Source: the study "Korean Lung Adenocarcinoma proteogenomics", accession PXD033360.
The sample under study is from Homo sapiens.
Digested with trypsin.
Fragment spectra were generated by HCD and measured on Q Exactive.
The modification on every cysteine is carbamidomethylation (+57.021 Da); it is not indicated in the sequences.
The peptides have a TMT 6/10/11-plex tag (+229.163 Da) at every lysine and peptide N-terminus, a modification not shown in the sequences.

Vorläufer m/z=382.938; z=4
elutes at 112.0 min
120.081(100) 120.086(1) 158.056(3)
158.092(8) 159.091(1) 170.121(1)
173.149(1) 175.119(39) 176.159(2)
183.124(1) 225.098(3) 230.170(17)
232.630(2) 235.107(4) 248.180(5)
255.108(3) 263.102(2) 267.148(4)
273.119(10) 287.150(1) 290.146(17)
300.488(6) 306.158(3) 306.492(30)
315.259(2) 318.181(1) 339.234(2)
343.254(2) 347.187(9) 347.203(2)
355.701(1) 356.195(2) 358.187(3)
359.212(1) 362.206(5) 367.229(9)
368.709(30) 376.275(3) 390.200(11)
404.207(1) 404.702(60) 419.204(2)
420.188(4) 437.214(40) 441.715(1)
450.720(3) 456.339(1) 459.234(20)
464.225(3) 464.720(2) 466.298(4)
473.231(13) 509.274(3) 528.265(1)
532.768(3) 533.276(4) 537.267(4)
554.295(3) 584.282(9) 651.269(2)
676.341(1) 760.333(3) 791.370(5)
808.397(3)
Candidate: CFRDHFFDR, 0.99
PTMs: only the fixed ones
Monoisotopic mass: 1527.7244 Da
Matched intensity: 68%
Backbone bonds with an ion: 8 of 8
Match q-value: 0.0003
Source protein: Asparagine--tRNA ligase, cytoplasmic (NARS1, O43776)
Organism: Homo sapiens
Precursor neutral mass: 1527.723 Da
Fragment annotation: 175.119 is y1 +R, 290.146 is y2 +D, 437.214 is y3 +F, 584.282 is y4 +F, 390.200 is b1 +C, 537.267 is b2 +F, 347.187 is b3^2+ +R, 808.397 is b4 +D, 404.702 is b4^2+, 473.231 is b5^2+ +H, 158.092 is y1-NH3, 273.119 is y2-NH3, 419.204 is y3-H2O, 420.188 is y3-NH3, 676.341 is b3-NH3, 791.370 is b4-NH3, 464.225 is b5-H2O^2+, 464.720 is b5-NH3^2+, 362.206 is a1, 509.274 is a2, 235.107 is int(FD-CO), 263.102 is int(FD), 120.081 is Imm-F, 230.170 is cleaved tag